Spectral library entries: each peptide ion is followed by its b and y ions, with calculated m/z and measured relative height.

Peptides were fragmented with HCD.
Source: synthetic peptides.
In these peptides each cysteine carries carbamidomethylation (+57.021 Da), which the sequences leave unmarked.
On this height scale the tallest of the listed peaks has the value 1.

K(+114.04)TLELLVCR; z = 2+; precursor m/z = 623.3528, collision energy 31
902.51(1.00) [y7]
789.43(0.50) [y6]
1003.56(0.49) [y8]
660.39(0.37) [y5]
547.30(0.29) [y4]
434.22(0.23) [y3]
335.15(0.17) [y2]
344.19(0.13) [b2]
457.28(0.11) [b3]
586.32(0.07) [b4]
175.12(0.06) [y1]
699.40(0.06) [b5]
812.49(0.05) [b6]
911.56(0.03) [b7]
1071.59(0.01) [b8]

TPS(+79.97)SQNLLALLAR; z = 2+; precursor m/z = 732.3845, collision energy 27
681.86(1.00) [y12²⁺]
656.45(0.97) [y6]
543.36(0.93) [y5]
883.57(0.80) [y8]
359.24(0.67) [y3]
472.32(0.52) [y4]
769.53(0.49) [y7]
246.16(0.46) [y2]
1098.66(0.35) [y10]
199.11(0.33) [b2]
1011.63(0.25) [y9]
581.20(0.23) [b5]
175.12(0.22) [y1]
695.24(0.22) [b6]
808.32(0.18) [b7]
921.41(0.16) [b8]
1218.61(0.15) [b11]
366.11(0.12) [b3]
1105.53(0.11) [b10]
1265.66(0.11) [y11]
992.44(0.10) [b9]

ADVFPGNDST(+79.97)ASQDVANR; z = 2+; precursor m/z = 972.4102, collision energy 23
756.31(1.00) [y14²⁺]
829.84(0.27) [y15²⁺]
1511.61(0.19) [y14]
286.14(0.13) [b3]
433.21(0.09) [b4]
360.20(0.08) [y3]
789.38(0.06) [y7]
860.42(0.04) [y8]
1414.56(0.04) [y13]
289.16(0.03) [y2]
574.29(0.03) [y5]
879.38(0.03) [y16²⁺]
1243.49(0.03) [y11]
459.27(0.02) [y4]
702.35(0.02) [y6]
816.35(0.02) [b8]
1128.47(0.02) [y10]
1155.44(0.02) [b11]
1584.62(0.02) [b15]
175.12(0.01) [y1]
530.26(0.01) [b5]
587.28(0.01) [b6]
701.33(0.01) [b7]

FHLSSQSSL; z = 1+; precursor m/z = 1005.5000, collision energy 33
285.13(1.00) [b2]
398.22(0.64) [b3]
485.25(0.11) [b4]
700.34(0.10) [b6]
858.43(0.07) [y8]
572.28(0.05) [b5]
787.37(0.04) [b7]
608.29(0.03) [y6]